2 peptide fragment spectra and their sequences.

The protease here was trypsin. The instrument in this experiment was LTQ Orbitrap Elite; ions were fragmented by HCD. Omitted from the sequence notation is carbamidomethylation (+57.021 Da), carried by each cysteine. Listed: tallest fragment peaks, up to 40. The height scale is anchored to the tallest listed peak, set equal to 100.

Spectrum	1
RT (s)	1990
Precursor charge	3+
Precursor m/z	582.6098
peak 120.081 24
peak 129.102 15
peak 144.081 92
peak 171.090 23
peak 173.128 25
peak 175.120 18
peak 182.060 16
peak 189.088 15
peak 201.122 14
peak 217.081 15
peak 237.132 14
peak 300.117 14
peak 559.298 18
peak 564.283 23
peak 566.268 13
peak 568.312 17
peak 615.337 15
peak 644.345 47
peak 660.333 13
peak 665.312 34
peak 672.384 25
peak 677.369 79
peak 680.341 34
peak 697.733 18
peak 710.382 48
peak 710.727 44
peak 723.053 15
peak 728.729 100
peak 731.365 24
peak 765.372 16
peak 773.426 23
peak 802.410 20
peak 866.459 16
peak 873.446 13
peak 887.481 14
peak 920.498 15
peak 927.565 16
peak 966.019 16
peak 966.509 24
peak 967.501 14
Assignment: DTTVTTCTGVEMFRK
Confidence in the match: very likely, 90%
Error: -2.8 ppm | Share of listed intensity explained: 18%
Marked peaks: 866.459 -> y7, 967.501 -> y8, 665.312 -> y11++, 765.372 -> y13++, 217.081 -> b2, 129.102 -> y1-H2O, 564.283 -> y4-NH3, 300.117 -> b3-H2O, 189.088 -> a2, 120.081 -> imm F

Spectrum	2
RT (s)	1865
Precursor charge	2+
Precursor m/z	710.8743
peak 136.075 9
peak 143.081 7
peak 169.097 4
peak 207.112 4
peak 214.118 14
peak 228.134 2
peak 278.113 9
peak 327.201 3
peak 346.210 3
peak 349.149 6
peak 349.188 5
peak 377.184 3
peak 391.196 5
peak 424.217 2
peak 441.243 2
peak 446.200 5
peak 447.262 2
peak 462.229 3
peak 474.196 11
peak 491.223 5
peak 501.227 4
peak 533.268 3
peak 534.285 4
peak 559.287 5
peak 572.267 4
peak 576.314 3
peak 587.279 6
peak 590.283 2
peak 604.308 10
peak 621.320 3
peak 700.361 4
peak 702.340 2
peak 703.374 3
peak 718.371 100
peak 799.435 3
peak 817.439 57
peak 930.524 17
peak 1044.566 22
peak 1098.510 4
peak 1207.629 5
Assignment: AAAYNIVPSSTGAAK
Confidence in the match: near certain, 99%
Error: -1.2 ppm | Share of listed intensity explained: 88%
Marked peaks: 346.210 -> y4, 534.285 -> y6, 621.320 -> y7, 718.371 -> y8, 817.439 -> y9, 930.524 -> y10, 1044.566 -> y11, 1207.629 -> y12, 143.081 -> b2, 214.118 -> b3, 377.184 -> b4, 491.223 -> b5, 604.308 -> b6, 703.374 -> b7, 700.361 -> y8-H2O, 799.435 -> y9-H2O, 474.196 -> b5-NH3, 587.279 -> b6-NH3, 349.188 -> a4, 576.314 -> a6, 228.134 -> internal NI, 278.113 -> internal YN, 327.201 -> internal NIV, 349.149 -> internal AYN, 391.196 -> internal YNI, 501.227 -> internal PSSTGA, 136.075 -> imm Y